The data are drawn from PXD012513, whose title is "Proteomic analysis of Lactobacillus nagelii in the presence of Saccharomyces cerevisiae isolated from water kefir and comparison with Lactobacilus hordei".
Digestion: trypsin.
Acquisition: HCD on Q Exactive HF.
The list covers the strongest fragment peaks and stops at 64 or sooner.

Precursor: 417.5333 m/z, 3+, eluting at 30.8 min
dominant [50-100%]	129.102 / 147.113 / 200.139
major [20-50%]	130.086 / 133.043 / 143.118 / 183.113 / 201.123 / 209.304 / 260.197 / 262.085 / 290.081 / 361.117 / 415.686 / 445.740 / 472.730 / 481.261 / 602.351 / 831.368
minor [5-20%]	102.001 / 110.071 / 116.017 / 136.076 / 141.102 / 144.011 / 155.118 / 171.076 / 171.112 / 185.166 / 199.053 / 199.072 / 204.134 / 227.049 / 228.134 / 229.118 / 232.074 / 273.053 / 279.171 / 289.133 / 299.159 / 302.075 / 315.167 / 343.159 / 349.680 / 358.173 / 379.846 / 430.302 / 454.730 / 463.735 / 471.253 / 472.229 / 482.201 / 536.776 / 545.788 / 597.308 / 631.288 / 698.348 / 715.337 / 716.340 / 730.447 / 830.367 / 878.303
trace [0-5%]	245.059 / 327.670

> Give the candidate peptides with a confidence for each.
C[Carbamidomethyl]EAC[Carbamidomethyl]KGDGIIK
Estimated confidence: secure

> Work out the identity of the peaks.
129.102 y1-H2O; 147.113 y1; 133.043 a1; 130.086 y1-NH3; 602.351 y6; 262.085 a2; 481.261 y9++; 260.197 y2; 445.740 y8++; 290.081 b2; 361.117 b3; 730.447 y7; 536.776 y10-H2O++; 430.302 y4; 545.788 y10++; 358.173 int. KGDG; 343.159 int. GDGI; 878.303 b8

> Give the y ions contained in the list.
y1, y2, y4, y6, y7, y8, y9 and y10.